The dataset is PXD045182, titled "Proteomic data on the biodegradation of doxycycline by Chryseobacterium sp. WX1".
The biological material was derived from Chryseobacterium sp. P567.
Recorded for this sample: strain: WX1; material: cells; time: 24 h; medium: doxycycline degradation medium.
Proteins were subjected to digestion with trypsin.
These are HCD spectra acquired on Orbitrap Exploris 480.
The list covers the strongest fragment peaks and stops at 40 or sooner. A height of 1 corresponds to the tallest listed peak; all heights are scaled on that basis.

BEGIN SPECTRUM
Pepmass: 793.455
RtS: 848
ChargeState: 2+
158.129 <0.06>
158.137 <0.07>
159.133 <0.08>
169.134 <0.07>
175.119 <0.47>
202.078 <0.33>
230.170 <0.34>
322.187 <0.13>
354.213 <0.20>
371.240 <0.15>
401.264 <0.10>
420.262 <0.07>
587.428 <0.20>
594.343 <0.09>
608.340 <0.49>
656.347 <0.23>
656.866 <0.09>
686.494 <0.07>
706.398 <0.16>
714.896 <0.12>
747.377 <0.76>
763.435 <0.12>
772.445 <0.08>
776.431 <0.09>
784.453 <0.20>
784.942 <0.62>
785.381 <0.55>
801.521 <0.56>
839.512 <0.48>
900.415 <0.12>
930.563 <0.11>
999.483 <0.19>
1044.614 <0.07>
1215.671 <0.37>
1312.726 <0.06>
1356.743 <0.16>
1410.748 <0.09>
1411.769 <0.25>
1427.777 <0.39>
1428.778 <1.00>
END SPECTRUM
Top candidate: [TMT6plex]-K[TMT6plex]VDENGNPVR
Est. probability: 0.99
PTMs: a TMT 6/10/11-plex tag on the N-terminus and a TMT 6/10/11-plex tag on K1; Elemental formula: C62[13C]8H118N18[15N]2O21; Backbone bonds with an ion: 8 of 9; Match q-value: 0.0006; Observed mass: 1584.895 Da; Stretches of unproven order: G6-N7
Fragment assignments: 175.119 y1; 230.170 intact tag; 354.213 y3-NH3; 371.240 y3; 587.428 b1; 608.340 b7(2+); 656.347 y6; 656.866 b8(2+); 686.494 b2; 706.398 b9(2+); 784.453 precursor-H2O(2+); 784.942 precursor-NH3(2+); 785.381 y7; 801.521 b3; 900.415 y8; 930.563 b4; 999.483 y9; 1044.614 b5; 1215.671 b7; 1312.726 b8